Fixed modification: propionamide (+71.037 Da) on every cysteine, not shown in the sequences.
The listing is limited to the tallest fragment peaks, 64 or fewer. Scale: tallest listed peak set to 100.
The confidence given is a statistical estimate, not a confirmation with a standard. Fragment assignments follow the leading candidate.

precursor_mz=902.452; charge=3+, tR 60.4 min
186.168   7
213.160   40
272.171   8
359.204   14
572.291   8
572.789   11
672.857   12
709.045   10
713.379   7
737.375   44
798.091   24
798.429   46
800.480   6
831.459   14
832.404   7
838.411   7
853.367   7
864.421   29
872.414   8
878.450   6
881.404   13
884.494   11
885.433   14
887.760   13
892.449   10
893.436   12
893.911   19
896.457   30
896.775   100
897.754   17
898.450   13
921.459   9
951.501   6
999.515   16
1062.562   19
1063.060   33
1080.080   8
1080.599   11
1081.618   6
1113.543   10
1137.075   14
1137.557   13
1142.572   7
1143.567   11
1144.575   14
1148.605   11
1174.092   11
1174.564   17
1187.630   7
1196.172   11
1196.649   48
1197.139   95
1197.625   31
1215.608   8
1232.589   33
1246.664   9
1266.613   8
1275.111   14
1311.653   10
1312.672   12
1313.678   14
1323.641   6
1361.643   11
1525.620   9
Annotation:
* 359.204 = y3
* 672.857 = y12^2+
* 737.375 = y13^2+
* 921.459 = y17^2+
* 1137.075 = y22^2+
* 1275.111 = y24^2+
* 864.421 = b8
* 1232.589 = b12
* 1361.643 = b13
* 713.379 = y6-NH3
* 898.450 = y8-NH3
* 1113.543 = y10-NH3
* 1266.613 = y24-NH3^2+
* 896.457 = prec-H2O^3+
* 896.775 = prec-NH3^3+
Best match: RFESSSGLPGVDETLSQGQSQRPSR
How sure: 0.90
Also possible: none in contention
Modified residues: none | Theoretical neutral mass: 2704.3165 Da | Share of listed intensity explained: 32% | Bond coverage: 6 of 24 | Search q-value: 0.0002 | Protein match: Tyrosine-protein phosphatase non-receptor type 13 (PTPN13, Q12923) | Protein positions: 439-463 | Order not shown by the fragments: F2-E3, S4-L8, P9-D12, T14-R22, P23-R25

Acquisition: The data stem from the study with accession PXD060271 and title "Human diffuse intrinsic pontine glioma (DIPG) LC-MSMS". The biological material was derived from Homo sapiens. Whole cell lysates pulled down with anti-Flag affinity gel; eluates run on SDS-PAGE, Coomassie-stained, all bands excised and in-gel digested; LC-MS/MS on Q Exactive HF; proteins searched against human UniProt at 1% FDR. Protein cleavage by trypsin. Fragment spectra were generated by HCD and measured on Q Exactive HF.